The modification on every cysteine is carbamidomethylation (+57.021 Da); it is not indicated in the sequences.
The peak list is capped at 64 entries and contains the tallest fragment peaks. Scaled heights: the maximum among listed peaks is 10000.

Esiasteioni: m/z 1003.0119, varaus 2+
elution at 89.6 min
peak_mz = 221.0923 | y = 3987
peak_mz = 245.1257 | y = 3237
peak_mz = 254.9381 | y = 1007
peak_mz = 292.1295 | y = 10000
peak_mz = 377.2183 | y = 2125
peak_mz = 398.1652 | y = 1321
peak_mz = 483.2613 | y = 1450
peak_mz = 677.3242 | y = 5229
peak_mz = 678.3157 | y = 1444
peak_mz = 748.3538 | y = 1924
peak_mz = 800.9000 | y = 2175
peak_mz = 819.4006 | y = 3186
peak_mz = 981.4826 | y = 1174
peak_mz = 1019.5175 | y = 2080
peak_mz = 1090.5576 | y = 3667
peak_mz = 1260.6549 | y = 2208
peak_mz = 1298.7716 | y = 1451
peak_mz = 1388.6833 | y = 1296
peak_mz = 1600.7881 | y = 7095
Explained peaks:
- y(5), 677.3242
- y(6), 748.3538
- y(7), 819.4006
- y(8), 1019.5175
- y(9), 1090.5576
- y(11), 1260.6549
- y(14), 1600.7881
- y(14)++, 800.9000
- b(2), 221.0923
- b(3), 292.1295
- int PDQG, 398.1652
Peptide: YGALPDQGIAK[Lactyl]AAPEEFR (fairly high, 90%)
Formula: C90H137N23O29; Precursor mass error: +7.0 ppm; Matched intensity: 76%; Bonds covered: 9 of 17; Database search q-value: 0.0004; Order taken from the database: Y1-G2, P5-Q7, G8-I9, P14-R18

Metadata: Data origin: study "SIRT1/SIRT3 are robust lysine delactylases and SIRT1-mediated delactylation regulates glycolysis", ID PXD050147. The sample was taken from Homo sapiens. The study asks whether the sirtuins SIRT1 and SIRT3 remove lysine lactylation (Kla) and which proteins they target. Proteins from wild-type, SIRT1 knockout and SIRT3 knockout HepG2 cells were digested, and lactylated or acetylated peptides were enriched with pan-specific antibodies and quantified. Sample conditions: strain: HepG2; material: cells; health: hepatoblastoma; genotype: SIRT1 knockout; extract: lysine lactylation peptide enrichment (pan anti-Kla). Proteins were subjected to digestion with trypsin. Fragmentation: HCD; instrument: Q Exactive HF.